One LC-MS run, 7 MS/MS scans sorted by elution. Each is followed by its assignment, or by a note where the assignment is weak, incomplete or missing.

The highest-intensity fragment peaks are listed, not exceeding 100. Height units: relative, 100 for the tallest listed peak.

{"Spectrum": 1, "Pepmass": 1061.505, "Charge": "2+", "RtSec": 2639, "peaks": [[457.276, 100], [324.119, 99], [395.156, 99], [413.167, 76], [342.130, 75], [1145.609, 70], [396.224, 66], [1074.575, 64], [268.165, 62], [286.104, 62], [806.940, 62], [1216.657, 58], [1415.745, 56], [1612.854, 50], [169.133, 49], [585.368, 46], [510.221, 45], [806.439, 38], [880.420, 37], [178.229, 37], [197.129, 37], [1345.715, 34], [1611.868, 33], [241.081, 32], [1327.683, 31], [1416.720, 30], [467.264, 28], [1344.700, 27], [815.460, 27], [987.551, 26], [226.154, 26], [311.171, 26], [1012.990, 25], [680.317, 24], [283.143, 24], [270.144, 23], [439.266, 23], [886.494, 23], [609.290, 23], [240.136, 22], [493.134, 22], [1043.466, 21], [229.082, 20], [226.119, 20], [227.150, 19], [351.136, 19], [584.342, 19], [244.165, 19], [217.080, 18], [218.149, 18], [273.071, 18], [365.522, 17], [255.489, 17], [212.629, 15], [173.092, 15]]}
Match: [Acetyl]-S[Phospho]ETAPVAQAASTATEKPAAAK - 0.50; or [Acetyl]-SET[Phospho]APVAQAASTATEKPAAAK - 0.45
The fragments leave the site open.
Taxon: Mus musculus
Fragment assignments, taking the likeliest candidate: 457.276 is y5 | 413.167 is b4-H3PO4 | 342.130 is b3-H3PO4 | 1145.609 is y12 | 396.224 is int PVAQ | 1074.575 is y11 | 268.165 is int APV | 806.940 is y17²⁺ 13C | 1216.657 is y13 | 1415.745 is y15 | 169.133 is int PV-CO | 585.368 is y6 | 510.221 is b5-H3PO4 | 806.439 is y17²⁺ | 197.129 is int PV | 1345.715 is y14 13C | 1611.868 is y17 | 241.081 is b2-H3PO4 | 1327.683 is y14-NH3 | 467.264 is int PVAQA | 1344.700 is y14 | 815.460 is y8 | 987.551 is y10 | 226.154 is int KP | 311.171 is int PAAA | 680.317 is b7-H3PO4 | 270.144 is int TAP | 886.494 is y9 | 609.290 is b6-H3PO4 | 240.136 is int PAA | 493.134 is b4-H2O | 218.149 is y2 | 173.092 is int TA

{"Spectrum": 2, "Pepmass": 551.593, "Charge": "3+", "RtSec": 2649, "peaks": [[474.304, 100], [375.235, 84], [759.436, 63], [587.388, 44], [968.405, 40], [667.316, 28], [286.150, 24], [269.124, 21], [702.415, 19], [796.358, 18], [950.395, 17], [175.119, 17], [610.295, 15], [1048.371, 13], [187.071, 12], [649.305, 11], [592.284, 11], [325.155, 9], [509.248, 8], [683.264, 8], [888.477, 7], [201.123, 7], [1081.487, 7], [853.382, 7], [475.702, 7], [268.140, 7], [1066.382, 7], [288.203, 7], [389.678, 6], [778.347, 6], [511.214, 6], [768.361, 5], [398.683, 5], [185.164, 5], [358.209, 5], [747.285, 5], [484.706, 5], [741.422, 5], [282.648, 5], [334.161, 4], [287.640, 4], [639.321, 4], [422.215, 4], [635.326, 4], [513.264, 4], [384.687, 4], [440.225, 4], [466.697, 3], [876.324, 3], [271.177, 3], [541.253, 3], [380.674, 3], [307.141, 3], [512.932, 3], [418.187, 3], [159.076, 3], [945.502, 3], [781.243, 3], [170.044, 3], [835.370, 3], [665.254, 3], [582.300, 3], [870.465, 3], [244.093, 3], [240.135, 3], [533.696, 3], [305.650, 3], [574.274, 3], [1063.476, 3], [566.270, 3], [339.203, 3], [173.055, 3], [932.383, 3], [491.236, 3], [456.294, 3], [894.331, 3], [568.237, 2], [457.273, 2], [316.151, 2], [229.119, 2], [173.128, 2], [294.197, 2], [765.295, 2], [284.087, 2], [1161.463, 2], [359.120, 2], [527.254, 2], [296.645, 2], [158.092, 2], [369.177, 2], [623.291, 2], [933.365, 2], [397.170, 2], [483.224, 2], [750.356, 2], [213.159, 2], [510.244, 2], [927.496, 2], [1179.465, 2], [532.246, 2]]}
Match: ERPGS[Phospho]TGEGDLVSLR - 0.65; or ERPGST[Phospho]GEGDLVSLR - 0.35
The fragments leave the site open.
Taxon: Mus musculus
Fragment assignments, taking the likeliest candidate: 474.304 is y4 | 375.235 is y3 | 759.436 is y7 | 587.388 is y5 | 968.405 is b10-H3PO4 | 667.316 is b7-H3PO4 | 286.150 is b2 | 269.124 is b2-NH3 | 702.415 is y6 | 796.358 is b8-H3PO4 | 175.119 is y1 | 610.295 is b6-H3PO4 | 1048.371 is b10-H2O | 187.071 is int GE | 509.248 is b5-H3PO4 | 888.477 is y8 | 201.123 is int SL | 1081.487 is b11-H3PO4 | 853.382 is b9-H3PO4 | 268.140 is b2-H2O | 1066.382 is b10 | 288.203 is y2 | 398.683 is b8-H3PO4²⁺ | 185.164 is int LV-CO | 358.209 is y3-NH3 | 747.285 is b7-H2O | 484.706 is b10-H3PO4²⁺ | 741.422 is y7-H2O | 334.161 is b7-H3PO4²⁺ | 422.215 is b4-H2O | 635.326 is y13-H3PO4²⁺ | 440.225 is b4 | 876.324 is b8-H2O | 271.177 is y2-NH3 | 541.253 is b11-H3PO4²⁺ | 159.076 is int TG | 945.502 is y9 | 870.465 is y8-H2O | 244.093 is int GEG | 533.696 is b10²⁺ | 305.650 is b6-H3PO4²⁺ | 173.055 is int GD | 456.294 is y4-H2O | 894.331 is b8 | 457.273 is y4-NH3 | 229.119 is int DL | 173.128 is int SL-CO | 294.197 is y5²⁺ | 765.295 is b7 | 1161.463 is b11-H2O | 359.120 is int GEGD | 158.092 is y1-NH3 | 213.159 is int LV | 927.496 is y9-H2O | 1179.465 is b11

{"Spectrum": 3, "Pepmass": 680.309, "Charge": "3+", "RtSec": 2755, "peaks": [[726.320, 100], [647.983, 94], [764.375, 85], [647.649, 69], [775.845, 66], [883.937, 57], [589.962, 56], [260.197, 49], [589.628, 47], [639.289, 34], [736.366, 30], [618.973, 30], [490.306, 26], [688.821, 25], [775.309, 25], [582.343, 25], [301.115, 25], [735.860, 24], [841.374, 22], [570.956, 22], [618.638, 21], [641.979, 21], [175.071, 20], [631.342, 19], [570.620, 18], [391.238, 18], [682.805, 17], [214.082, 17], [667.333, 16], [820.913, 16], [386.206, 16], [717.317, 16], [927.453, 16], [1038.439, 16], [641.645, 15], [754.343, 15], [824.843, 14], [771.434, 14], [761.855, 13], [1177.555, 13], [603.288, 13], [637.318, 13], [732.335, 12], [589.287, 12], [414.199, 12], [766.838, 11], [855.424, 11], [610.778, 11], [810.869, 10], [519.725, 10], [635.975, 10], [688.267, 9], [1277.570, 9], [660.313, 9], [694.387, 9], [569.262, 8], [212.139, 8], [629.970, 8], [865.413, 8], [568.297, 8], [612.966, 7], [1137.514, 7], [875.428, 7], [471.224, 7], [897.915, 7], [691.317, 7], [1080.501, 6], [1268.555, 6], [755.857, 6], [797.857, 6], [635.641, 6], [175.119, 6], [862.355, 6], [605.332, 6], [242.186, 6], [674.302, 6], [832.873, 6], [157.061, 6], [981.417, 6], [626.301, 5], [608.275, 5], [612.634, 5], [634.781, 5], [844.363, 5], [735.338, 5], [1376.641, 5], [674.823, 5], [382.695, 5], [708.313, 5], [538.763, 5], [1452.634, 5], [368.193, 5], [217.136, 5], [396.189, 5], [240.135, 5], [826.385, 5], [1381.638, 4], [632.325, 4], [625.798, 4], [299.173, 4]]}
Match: SSGS[Phospho]LGHRPSQEMDVMLK - 0.99
Calculated mass: 2037.9013 Da
Taxon: Mus musculus
Fragment assignments: 726.320 is b14-H3PO4²⁺ | 647.983 is parent-H3PO4³⁺ 13C | 764.375 is y13²⁺ | 647.649 is parent-H3PO4³⁺ | 775.845 is b15-H3PO4²⁺ | 883.937 is y16-H3PO4²⁺ | 260.197 is y2 | 736.366 is y6 | 490.306 is y4 | 775.309 is b14²⁺ | 301.115 is b4-H3PO4 | 735.860 is y12²⁺ | 841.374 is b16-H3PO4²⁺ | 175.071 is b2 | 391.238 is y3 | 214.082 is b3-H2O | 667.333 is y11²⁺ | 820.913 is y14²⁺ | 927.453 is y17-H3PO4²⁺ | 824.843 is b15²⁺ | 1177.555 is y10 | 603.288 is b12-H3PO4²⁺ | 589.287 is y10²⁺ | 414.199 is b5-H3PO4 | 855.424 is y15-H3PO4²⁺ | 865.413 is y7 | 471.224 is b6-H3PO4 | 897.915 is b17-H3PO4²⁺ | 1080.501 is y9 | 755.857 is y13-NH3²⁺ | 862.355 is b8 | 605.332 is y5 | 242.186 is y2-H2O | 674.302 is parent-H2O³⁺ | 157.061 is b2-H2O | 608.275 is b7-H3PO4 | 382.695 is b8-H3PO4²⁺ | 538.763 is b11-H3PO4²⁺

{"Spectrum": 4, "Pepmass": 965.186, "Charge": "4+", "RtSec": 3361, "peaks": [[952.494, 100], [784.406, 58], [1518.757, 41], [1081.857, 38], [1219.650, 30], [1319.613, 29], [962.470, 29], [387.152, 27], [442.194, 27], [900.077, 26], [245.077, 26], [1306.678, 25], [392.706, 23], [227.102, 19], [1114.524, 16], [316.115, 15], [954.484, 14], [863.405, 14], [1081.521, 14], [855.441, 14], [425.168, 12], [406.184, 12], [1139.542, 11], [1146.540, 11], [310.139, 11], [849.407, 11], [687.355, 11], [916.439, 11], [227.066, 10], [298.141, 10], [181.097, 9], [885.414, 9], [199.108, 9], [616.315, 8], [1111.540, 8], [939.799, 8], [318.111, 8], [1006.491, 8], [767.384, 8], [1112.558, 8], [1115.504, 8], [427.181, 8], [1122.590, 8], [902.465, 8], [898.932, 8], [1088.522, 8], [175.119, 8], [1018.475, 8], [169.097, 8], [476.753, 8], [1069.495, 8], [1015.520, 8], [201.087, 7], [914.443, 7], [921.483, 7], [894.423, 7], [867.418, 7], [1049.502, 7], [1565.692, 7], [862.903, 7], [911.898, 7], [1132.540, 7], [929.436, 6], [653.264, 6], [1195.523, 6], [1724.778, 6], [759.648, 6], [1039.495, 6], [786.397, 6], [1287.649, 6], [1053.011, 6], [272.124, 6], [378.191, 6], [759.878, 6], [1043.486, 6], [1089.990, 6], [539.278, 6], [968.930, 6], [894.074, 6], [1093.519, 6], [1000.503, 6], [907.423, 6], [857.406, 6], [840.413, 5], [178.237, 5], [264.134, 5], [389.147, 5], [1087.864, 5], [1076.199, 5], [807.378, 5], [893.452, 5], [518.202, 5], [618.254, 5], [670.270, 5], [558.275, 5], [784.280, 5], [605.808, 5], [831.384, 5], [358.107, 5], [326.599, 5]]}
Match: AAEDMPEAEQDLERAPT[Phospho]PGGGHPDSPGLPAPAGQQQR - 0.90
Calculated mass: 3856.7112 Da
Taxon: Mus musculus
Fragment assignments: 952.494 is y9 | 784.406 is y7 | 1518.757 is y15 | 1219.650 is y12 | 962.470 is y20²⁺ | 387.152 is b4 | 1306.678 is y13 | 392.706 is y7²⁺ | 316.115 is int AED | 855.441 is y8 | 406.184 is int PGGGH | 687.355 is y6 | 298.141 is int PEA | 616.315 is y5 | 767.384 is y7-NH3 | 427.181 is int PEAE | 1122.590 is y11 | 175.119 is y1 | 476.753 is y9²⁺ | 929.436 is y27³⁺ | 272.124 is b3 | 759.878 is y15²⁺ | 670.270 is int PEAEQD

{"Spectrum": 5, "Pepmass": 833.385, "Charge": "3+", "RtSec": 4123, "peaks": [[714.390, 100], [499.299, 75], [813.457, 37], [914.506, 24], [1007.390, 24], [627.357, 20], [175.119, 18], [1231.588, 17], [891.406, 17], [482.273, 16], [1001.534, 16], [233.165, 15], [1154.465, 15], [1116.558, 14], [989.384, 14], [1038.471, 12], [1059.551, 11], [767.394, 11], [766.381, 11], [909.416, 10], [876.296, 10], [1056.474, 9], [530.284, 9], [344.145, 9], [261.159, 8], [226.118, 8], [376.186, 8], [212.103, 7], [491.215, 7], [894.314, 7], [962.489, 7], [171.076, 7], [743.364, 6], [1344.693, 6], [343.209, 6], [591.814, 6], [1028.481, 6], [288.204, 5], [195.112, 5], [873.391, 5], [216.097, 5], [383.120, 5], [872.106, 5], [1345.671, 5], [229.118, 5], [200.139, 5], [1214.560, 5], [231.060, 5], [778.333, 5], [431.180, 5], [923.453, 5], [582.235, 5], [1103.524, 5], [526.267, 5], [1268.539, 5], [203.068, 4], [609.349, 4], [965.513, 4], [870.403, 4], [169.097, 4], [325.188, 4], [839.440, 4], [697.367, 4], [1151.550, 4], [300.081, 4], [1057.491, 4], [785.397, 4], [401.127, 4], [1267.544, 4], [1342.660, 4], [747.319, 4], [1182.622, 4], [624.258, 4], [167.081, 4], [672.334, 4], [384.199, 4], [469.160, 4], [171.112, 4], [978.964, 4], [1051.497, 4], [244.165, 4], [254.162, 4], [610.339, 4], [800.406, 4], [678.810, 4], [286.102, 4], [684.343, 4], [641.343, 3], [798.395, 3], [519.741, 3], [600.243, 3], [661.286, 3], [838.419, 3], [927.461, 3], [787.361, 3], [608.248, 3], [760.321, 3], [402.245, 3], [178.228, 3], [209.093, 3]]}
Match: KYS[Phospho]SC[Carbamidomethyl]STIFLDDSTVSQPNLR - 0.40; or KYSS[Phospho]C[Carbamidomethyl]STIFLDDSTVSQPNLR - 0.40; or KYSSC[Carbamidomethyl]S[Phospho]TIFLDDSTVSQPNLR - 0.15
The fragments leave the site open.
Taxon: Mus musculus
Fragment assignments, taking the likeliest candidate: 714.390 is y6 | 499.299 is y4 | 813.457 is y7 | 914.506 is y8 | 1007.390 is b8 | 627.357 is y5 | 175.119 is y1 | 1231.588 is y11 | 482.273 is y4-NH3 | 1001.534 is y9 | 233.165 is int IF-CO | 1154.465 is b9 | 1116.558 is y10 | 989.384 is b8-H2O | 909.416 is b8-H3PO4 | 876.296 is b7-H2O | 1056.474 is b9-H3PO4 | 344.145 is int LDD | 261.159 is int IF | 226.118 is int QP | 376.186 is int FLD | 212.103 is int PN | 491.215 is int FLDD | 894.314 is b7 | 288.204 is y2 | 216.097 is int SQ | 229.118 is int LD | 1214.560 is y11-NH3 | 231.060 is int DD | 431.180 is int LDDS | 1268.539 is b10 13C | 203.068 is int DS | 325.188 is int PNL | 697.367 is y6-NH3 | 1267.544 is b10 | 608.248 is b5-H3PO4 | 402.245 is y3

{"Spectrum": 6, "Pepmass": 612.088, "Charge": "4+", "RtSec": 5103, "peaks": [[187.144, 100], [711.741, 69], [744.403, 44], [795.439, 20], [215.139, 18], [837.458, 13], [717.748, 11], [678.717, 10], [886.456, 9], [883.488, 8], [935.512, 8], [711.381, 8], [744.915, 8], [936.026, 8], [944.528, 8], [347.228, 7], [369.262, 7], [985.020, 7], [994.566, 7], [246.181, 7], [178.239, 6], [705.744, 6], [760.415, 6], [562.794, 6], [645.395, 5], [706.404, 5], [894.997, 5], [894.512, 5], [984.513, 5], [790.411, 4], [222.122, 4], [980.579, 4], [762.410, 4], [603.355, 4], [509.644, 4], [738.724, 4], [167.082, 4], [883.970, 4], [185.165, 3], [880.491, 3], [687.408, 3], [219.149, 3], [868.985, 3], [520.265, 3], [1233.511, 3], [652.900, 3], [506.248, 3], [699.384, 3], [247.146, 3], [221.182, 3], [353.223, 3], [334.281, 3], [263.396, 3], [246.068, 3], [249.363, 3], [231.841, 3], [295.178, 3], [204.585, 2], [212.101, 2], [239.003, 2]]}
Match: TIVIRPPFLRPEVS[Phospho]DGQITVK - 0.90
Calculated mass: 2444.3192 Da
Taxon: Mus musculus
Fragment assignments: 187.144 is a2 | 744.403 is y19³⁺ | 215.139 is b2 | 711.381 is y18³⁺ | 944.528 is b17-H3PO4²⁺ | 347.228 is y3 | 369.262 is int VIR | 985.020 is b17-H2O²⁺ 13C | 246.181 is y2 | 760.415 is y7 | 645.395 is y6 | 984.513 is b17-H2O²⁺ | 880.491 is b16-H3PO4²⁺

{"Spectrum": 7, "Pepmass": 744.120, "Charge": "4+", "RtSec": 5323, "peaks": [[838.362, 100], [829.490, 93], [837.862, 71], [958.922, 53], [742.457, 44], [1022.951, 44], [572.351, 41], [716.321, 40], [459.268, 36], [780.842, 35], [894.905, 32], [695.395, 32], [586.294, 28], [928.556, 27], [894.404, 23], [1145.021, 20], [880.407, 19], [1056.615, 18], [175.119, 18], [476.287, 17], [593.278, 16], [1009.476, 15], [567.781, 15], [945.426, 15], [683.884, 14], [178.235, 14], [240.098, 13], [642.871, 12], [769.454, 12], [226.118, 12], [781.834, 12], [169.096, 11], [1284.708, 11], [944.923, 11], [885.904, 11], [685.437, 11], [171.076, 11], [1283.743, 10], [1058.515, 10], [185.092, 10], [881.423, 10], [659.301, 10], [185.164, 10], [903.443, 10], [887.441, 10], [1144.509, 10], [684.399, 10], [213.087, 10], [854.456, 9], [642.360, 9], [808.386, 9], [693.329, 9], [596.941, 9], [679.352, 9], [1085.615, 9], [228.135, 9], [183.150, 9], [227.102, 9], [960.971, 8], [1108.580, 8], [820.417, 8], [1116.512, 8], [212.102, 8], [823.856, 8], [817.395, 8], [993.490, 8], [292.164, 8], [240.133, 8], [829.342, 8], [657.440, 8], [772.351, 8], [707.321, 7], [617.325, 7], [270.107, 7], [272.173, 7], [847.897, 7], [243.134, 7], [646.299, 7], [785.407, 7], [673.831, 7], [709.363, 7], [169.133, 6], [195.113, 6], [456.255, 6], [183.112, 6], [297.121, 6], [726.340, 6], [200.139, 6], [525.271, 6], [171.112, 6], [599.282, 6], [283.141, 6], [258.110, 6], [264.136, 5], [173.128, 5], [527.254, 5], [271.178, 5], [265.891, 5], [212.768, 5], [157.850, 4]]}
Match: RVTNDARENEMDENLEQVSGIIGNLR selected as M+1 - 0.90
Calculated mass: 2971.4418 Da
Fragment assignments: 838.362 is b14²⁺ 13C | 829.490 is y8 | 837.862 is b14²⁺ | 958.922 is b16²⁺ | 742.457 is y7 | 1022.951 is b17²⁺ | 572.351 is y5 | 716.321 is b12²⁺ | 459.268 is y4 | 780.842 is b13²⁺ | 894.905 is b15²⁺ 13C | 586.294 is b5 | 928.556 is y9 | 894.404 is b15²⁺ | 1056.615 is y10 | 175.119 is y1 | 593.278 is b10²⁺ | 240.098 is int EQ-H2O | 685.437 is y6 | 1144.509 is b20²⁺ | 228.135 is int NL | 820.417 is y15-NH3²⁺ | 829.342 is b14-NH3²⁺ | 243.134 is int LE | 200.139 is int NL-CO | 171.112 is int GI | 258.110 is int EQ | 271.178 is y2-NH3

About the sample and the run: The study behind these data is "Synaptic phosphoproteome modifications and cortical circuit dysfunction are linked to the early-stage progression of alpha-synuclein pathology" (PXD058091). The analysed material came from Mus musculus. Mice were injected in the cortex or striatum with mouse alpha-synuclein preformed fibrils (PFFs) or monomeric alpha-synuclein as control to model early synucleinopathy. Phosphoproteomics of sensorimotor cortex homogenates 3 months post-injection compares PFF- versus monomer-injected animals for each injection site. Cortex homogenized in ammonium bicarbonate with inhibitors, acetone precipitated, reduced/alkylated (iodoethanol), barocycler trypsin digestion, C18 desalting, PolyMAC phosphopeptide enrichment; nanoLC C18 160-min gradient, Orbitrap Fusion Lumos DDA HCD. Experimental condition: strain: C57; material: sensorimotor cortex homogenate; treatment: alpha-synuclein preformed fibrils; time: 3 months post-injection; extract: phosphopeptide enrichment (PolyMAC). Enzyme: trypsin. Which instrument and fragmentation? Orbitrap Fusion Lumos and HCD.